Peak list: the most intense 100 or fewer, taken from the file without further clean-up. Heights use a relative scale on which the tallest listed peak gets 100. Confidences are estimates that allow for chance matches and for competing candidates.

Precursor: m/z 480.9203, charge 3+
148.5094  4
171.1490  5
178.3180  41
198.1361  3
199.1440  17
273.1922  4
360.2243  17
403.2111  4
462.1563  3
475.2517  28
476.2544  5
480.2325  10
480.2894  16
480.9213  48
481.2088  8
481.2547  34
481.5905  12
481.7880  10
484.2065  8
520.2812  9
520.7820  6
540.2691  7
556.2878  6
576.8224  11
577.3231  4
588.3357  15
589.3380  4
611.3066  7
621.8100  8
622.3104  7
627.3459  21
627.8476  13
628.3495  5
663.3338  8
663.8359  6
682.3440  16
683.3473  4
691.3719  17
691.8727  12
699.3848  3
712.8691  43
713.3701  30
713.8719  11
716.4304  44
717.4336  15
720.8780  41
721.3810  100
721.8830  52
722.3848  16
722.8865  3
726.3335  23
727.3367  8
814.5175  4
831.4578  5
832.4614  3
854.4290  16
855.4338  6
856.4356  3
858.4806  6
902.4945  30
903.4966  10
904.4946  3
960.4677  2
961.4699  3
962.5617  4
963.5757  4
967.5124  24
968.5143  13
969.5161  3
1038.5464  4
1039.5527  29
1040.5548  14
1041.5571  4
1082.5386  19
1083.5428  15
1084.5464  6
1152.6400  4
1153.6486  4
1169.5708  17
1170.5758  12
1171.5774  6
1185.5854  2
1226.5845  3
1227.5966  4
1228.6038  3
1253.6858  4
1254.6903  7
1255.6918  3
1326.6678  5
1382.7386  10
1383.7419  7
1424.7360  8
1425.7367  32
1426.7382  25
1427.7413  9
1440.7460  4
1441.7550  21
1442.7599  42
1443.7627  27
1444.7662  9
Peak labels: 171.1490 -> a(2), 199.1440 -> b(2), 273.1922 -> c(3), 360.2243 -> c(4), 403.2111 -> z(3), 475.2517 -> c(5), 476.2544 -> c(5)+i, 480.9213 -> precursor^3, 481.2547 -> precursor^3+i, 481.5905 -> precursor^3+2i, 520.2812 -> c(10)^2, 520.7820 -> c(10)^2+i, 540.2691 -> z(4), 556.2878 -> y(4), 576.8224 -> c(11)^2, 577.3231 -> c(11)^2+i, 588.3357 -> c(6), 589.3380 -> c(6)+i, 611.3066 -> z(5), 621.8100 -> y(11)^2, 622.3104 -> y(11)^2+i, 627.3459 -> c(12)^2, 627.8476 -> c(12)^2+i, 628.3495 -> c(12)^2+2i, 663.3338 -> z(12)^2, 663.8359 -> z(12)^2+i, 720.8780 -> precursor^2, 726.3335 -> z(6), 727.3367 -> z(6)+H, 831.4578 -> c(8), 832.4614 -> c(8)+i, 854.4290 -> z(7), 855.4338 -> z(7)+H, 856.4356 -> z(7)+H+i, 902.4945 -> c(9), 903.4966 -> c(9)+i, 904.4946 -> c(9)+2i, 967.5124 -> z(8), 968.5143 -> z(8)+H, 969.5161 -> z(8)+H+i, 1038.5464 -> c(10)-H, 1039.5527 -> c(10), 1040.5548 -> c(10)+i, 1041.5571 -> c(10)+2i, 1082.5386 -> z(9), 1083.5428 -> z(9)+H, 1084.5464 -> z(9)+H+i, 1152.6400 -> c(11), 1153.6486 -> c(11)+i, 1169.5708 -> z(10), 1170.5758 -> z(10)+H, 1171.5774 -> z(10)+H+i, 1185.5854 -> y(10), 1226.5845 -> z(11), 1227.5966 -> z(11)+H, 1228.6038 -> z(11)+H+i, 1253.6858 -> c(12), 1326.6678 -> z(12)+H, 1440.7460 -> precursor
Candidate: VVGSDLKDAHLTW, probability 99%
Monoisotopic mass: 1439.7409 Da | Share of listed intensity explained: 49% | Bonds covered: 12 of 12 | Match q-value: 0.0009

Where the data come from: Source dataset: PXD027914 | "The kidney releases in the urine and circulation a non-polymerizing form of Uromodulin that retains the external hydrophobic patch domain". Sample species: Homo sapiens. Sample details: method: Orbitrap Fusion Lumos, chymotrypsin digest, EThcD. Proteolysis: chymotrypsin. Which fragmentation method? EThcD.